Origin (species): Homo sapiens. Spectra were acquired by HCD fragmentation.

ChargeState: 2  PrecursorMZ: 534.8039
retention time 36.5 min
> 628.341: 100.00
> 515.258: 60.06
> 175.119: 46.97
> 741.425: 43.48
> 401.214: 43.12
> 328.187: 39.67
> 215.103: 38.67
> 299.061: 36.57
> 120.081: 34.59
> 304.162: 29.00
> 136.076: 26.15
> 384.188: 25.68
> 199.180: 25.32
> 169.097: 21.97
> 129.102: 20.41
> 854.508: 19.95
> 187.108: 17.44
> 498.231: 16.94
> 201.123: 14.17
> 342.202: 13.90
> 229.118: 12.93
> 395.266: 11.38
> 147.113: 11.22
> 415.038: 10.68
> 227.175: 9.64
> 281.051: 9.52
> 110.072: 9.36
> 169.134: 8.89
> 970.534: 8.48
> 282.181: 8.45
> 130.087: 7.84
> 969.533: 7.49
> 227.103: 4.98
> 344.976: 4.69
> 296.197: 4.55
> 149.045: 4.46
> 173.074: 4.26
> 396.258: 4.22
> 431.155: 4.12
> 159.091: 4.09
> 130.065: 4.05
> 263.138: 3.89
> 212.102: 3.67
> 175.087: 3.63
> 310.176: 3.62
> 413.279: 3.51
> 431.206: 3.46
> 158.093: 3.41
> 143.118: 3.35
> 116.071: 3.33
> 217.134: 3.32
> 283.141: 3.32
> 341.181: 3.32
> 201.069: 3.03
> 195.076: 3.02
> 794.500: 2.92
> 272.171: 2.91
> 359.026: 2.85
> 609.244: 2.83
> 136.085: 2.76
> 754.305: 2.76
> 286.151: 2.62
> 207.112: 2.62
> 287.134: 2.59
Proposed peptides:
#1 VDLLLNPER 0.99
Modifications: none | Chemical formula: C47H81N13O15 | Calculated mass: 1067.5975 Da | Error: -4.0 ppm | Explained intensity: 66% | Bonds covered: 8 of 8 | Neutral mass: 1067.593 Da
Annotated peaks:
> 628.341: 100.00 [y5]
> 515.258: 60.06 [y4]
> 175.119: 46.97 [y1]
> 741.425: 43.48 [y6]
> 401.214: 43.12 [y3]
> 328.187: 39.67 [b3]
> 215.103: 38.67 [b2]
> 299.061: 36.57 [?]
> 120.081: 34.59 [?]
> 304.162: 29.00 [y2]
> 136.076: 26.15 [?]
> 384.188: 25.68 [y3-NH3]
> 199.180: 25.32 [LL-CO internal]
> 169.097: 21.97 [?]
> 129.102: 20.41 [?]
> 854.508: 19.95 [y7]
> 187.108: 17.44 [a2]
> 498.231: 16.94 [y4-NH3]
> 201.123: 14.17 [DL-CO internal]
> 342.202: 13.90 [DLL internal]
> 229.118: 12.93 [DL internal]
> 395.266: 11.38 [?]
> 147.113: 11.22 [?]
> 415.038: 10.68 [?]
> 227.175: 9.64 [LL internal]
> 281.051: 9.52 [?]
> 110.072: 9.36 [?]
> 169.134: 8.89 [?]
> 970.534: 8.48 [y8 M+1]
> 282.181: 8.45 [?]
> 130.087: 7.84 [?]
> 969.533: 7.49 [y8]
> 227.103: 4.98 [PE internal]
> 344.976: 4.69 [?]
> 296.197: 4.55 [?]
> 149.045: 4.46 [?]
> 173.074: 4.26 [?]
> 396.258: 4.22 [?]
> 431.155: 4.12 [?]
> 159.091: 4.09 [?]
> 130.065: 4.05 [?]
> 263.138: 3.89 [?]
> 212.102: 3.67 [NP internal]
> 175.087: 3.63 [?]
> 310.176: 3.62 [b3-H2O]
> 413.279: 3.51 [?]
> 431.206: 3.46 [?]
> 158.093: 3.41 [y1-NH3]
> 143.118: 3.35 [?]
> 116.071: 3.33 [?]
> 217.134: 3.32 [?]
> 283.141: 3.32 [?]
> 341.181: 3.32 [?]
> 201.069: 3.03 [?]
> 195.076: 3.02 [?]
> 794.500: 2.92 [?]
> 272.171: 2.91 [?]
> 359.026: 2.85 [?]
> 609.244: 2.83 [?]
> 136.085: 2.76 [?]
> 754.305: 2.76 [?]
> 286.151: 2.62 [y2-H2O]
> 207.112: 2.62 [?]
> 287.134: 2.59 [y2-NH3]